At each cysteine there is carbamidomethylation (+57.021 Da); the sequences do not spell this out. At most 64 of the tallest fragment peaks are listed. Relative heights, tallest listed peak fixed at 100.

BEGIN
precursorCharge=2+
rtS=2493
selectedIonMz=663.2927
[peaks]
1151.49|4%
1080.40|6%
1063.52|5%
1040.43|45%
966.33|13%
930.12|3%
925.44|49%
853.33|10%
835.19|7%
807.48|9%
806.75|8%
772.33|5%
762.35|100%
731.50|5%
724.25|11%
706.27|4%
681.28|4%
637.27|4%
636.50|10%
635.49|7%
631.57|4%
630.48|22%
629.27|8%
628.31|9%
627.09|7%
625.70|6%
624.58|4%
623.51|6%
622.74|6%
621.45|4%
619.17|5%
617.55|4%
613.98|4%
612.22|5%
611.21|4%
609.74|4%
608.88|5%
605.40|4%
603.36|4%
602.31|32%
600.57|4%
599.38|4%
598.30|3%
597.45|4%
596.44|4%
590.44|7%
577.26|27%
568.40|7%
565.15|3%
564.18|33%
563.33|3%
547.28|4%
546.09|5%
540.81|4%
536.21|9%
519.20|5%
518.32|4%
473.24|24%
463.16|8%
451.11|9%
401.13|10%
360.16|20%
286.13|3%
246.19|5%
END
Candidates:
- GDIDYCELNAR (99%)
Formula: C54H84N16O21S | Explained intensity: 64% | Backbone bonds with an ion: 9 of 10 | Neutral mass: 1324.571 Da | Specificity: one end was not made by the enzyme | Stretches of unproven order: G1-D2
Explained peaks: 246.19 is y2 +AR, 360.16 is y3 +N, 473.24 is y4 +L, 602.31 is y5 +E, 762.35 is y6 +C, 925.44 is y7 +Y, 463.16 is y7++, 1040.43 is y8 +D, 577.26 is y9++ +I, 286.13 is b3 +GDI, 401.13 is b4 +D, 564.18 is b5 +Y, 724.25 is b6 +C, 853.33 is b7 +E, 966.33 is b8 +L, 1080.40 is b9 +N, 1151.49 is b10 +A, 706.27 is b6-H2O, 835.19 is b7-H2O, 536.21 is a5, 565.15 is b5 iso1, 603.36 is y5 iso1

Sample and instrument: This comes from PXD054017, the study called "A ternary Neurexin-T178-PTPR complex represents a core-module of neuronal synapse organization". The study's record names Mus musculus and Rattus norvegicus. Recorded for this sample: material: brain membrane fraction; treatment: affinity purification with anti-NXPH3; method: Orbitrap Elite, CID top10. The digestion used trypsin. Fragmentation used: CID. Fragment masses are of low resolution, good to about 0.5 m/z.